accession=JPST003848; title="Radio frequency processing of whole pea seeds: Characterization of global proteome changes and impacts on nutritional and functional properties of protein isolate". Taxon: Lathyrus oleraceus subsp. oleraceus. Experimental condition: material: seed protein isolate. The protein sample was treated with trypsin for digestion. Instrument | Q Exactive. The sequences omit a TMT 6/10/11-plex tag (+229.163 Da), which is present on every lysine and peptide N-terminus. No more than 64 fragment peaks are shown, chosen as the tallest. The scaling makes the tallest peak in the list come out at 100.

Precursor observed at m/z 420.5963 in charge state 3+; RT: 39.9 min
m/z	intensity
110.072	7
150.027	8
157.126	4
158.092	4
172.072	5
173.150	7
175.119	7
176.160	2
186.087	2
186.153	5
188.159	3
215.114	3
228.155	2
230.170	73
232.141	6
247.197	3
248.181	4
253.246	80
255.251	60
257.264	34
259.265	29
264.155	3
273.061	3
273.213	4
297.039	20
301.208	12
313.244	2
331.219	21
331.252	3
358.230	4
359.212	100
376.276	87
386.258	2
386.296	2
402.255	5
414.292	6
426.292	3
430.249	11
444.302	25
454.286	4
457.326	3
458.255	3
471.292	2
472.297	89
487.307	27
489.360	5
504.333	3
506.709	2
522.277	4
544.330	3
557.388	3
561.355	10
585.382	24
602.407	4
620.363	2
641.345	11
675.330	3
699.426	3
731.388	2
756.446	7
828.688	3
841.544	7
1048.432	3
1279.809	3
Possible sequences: {"ELLNGQK": "99%"}
PTMs: only the fixed ones
Formula: C50[13C]8H100N12[15N]2O16
Monoisotopic mass: 1258.7651 Da
Intensity explained: 55%
Bond coverage: 6 of 6
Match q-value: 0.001
Neutral mass: 1258.767 Da
Peak annotations: y1 (376.276); y2 (504.333); y3 (561.355); b1 (359.212); b2 (472.297); b3 (585.382); b4 (699.426); b5 (756.446); y2-NH3 (487.307); y3-NH3 (544.330); b2-H2O (454.286); a1 (331.219); a2 (444.302); a3 (557.388); int. GQ-CO (158.092); int. NG (172.072); int. GQ (186.087); intact tag (230.170)